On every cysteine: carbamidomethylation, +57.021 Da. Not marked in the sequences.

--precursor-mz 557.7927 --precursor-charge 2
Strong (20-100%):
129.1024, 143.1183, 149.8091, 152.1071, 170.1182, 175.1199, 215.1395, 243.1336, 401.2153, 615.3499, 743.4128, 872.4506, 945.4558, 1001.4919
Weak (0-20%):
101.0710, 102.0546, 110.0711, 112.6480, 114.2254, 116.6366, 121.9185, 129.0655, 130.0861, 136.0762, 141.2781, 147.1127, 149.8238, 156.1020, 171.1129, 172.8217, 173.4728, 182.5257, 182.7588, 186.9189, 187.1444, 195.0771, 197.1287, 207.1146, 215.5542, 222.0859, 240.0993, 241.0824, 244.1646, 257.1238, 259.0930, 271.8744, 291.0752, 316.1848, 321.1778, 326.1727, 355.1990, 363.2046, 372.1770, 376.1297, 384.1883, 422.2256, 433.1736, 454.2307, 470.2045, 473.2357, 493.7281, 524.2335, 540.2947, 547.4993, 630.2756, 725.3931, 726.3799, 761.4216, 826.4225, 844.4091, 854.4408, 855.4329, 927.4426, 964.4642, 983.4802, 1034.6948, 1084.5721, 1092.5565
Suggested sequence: LEEQK[hydroxyisobutyryl]PER
Confidence: highly likely
Not ruled out: nothing close
Calculated monoisotopic mass: 1113.5666 Da; Matched intensity: 50%; Protein: Translationally-controlled tumor protein (Tpt1, P63028)
Peak assignments:
| m/z | ion |
|---|---|
| 175.1199 | y1 |
| 401.2153 | y3 |
| 615.3499 | y4 |
| 743.4128 | y5 |
| 872.4506 | y6 |
| 1001.4919 | y7 |
| 243.1336 | b2 |
| 372.1770 | b3 |
| 384.1883 | y3-NH3 |
| 725.3931 | y5-H2O |
| 726.3799 | y5-NH3 |
| 363.2046 | y5-H2O++ |
| 854.4408 | y6-H2O |
| 855.4329 | y6-NH3 |
| 983.4802 | y7-H2O |
| 215.1395 | a2 |
| 241.0824 | internal EE-H2O |
| 259.0930 | internal EE |
| 101.0710 | Imm-Q |
| 102.0546 | Imm-E |

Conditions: Sample origin: Mus musculus. Proteins were subjected to digestion with trypsin. MS instrument: Q Exactive Plus | fragmentation: HCD.